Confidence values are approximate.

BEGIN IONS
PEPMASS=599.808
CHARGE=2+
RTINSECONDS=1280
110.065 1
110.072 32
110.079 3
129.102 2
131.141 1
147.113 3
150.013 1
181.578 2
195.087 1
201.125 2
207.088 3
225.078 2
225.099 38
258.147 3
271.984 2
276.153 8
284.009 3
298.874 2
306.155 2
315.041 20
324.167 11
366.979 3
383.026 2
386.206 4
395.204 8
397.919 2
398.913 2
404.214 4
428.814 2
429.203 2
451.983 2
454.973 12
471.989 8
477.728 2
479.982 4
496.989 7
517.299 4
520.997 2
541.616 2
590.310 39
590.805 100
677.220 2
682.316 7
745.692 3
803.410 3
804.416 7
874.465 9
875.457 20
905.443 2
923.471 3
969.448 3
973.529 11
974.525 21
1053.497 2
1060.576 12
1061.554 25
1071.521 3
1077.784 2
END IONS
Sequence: HSVASAQ[Deamidated]LQEK
Match confidence: 0.99
Elemental formula: C50H83N15O19 | Theoretical neutral mass: 1197.5990 Da | Cleavages seen: 8 of 10 | From protein: Zinc finger CCCH-type with G patch domain-containing protein (ZGPAT, Q8N5A5) | Position in protein: 487-497 | Organism: Homo sapiens | Precursor neutral mass: 1197.601 Da | Order not shown by the fragments: S5-Q7
What each peak is: 147.113 -> y1 | 276.153 -> y2 | 404.214 -> y3 | 517.299 -> y4 | 804.416 -> y7 | 875.457 -> y8 | 974.525 -> y9 | 1061.554 -> y10 | 225.099 -> b2 | 324.167 -> b3 | 395.204 -> b4 | 682.316 -> b7 | 923.471 -> b9 | 129.102 -> y1-H2O | 258.147 -> y2-H2O | 386.206 -> y3-H2O | 207.088 -> b2-H2O | 306.155 -> b3-H2O | 905.443 -> b9-H2O | 590.805 -> precursor-H2O²⁺ | 110.072 -> imm(H)

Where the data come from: The sample comes from Homo sapiens. Cleaved with trypsin. Fragmented by HCD.